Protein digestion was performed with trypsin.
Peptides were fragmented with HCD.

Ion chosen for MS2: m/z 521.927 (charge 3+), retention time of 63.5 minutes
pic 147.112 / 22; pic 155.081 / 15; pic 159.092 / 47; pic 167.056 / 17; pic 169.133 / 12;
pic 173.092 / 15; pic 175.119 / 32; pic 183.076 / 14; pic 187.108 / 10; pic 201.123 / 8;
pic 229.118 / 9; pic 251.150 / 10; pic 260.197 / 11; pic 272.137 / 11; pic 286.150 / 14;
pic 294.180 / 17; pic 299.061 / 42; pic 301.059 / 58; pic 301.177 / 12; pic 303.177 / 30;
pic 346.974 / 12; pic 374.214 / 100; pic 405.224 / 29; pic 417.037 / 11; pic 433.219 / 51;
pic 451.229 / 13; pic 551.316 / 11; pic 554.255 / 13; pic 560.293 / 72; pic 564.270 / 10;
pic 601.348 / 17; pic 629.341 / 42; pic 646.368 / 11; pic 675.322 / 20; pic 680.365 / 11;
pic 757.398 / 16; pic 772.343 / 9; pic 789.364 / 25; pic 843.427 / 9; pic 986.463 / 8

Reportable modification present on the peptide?
No, nothing to report.

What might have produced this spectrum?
{"EALHPVQNDWAQR": "99%"}

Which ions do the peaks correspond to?
374.214,y(3)
560.293,y(4)
433.219,b(4)-18
159.092,W immonium
629.341,b(6)-18
175.119,y(1)
303.177,y(2)
789.364,y(6)
675.322,y(5)
757.398,b(7)-18
173.092,a(2)
183.076,b(2)-18
286.150,y(2)-17
554.255,PVQND internal
451.229,b(4)
272.137,y(4)-17^2
251.150,LH internal
772.343,y(6)-17
986.463,b(9)-18

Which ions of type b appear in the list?
b4.

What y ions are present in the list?
y1, y2, y3, y4, y5 and y6.

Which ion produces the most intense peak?
It is y(3) at m/z 374.214: the last 3 residues (AQR), charge 1+.

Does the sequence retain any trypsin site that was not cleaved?
It has none.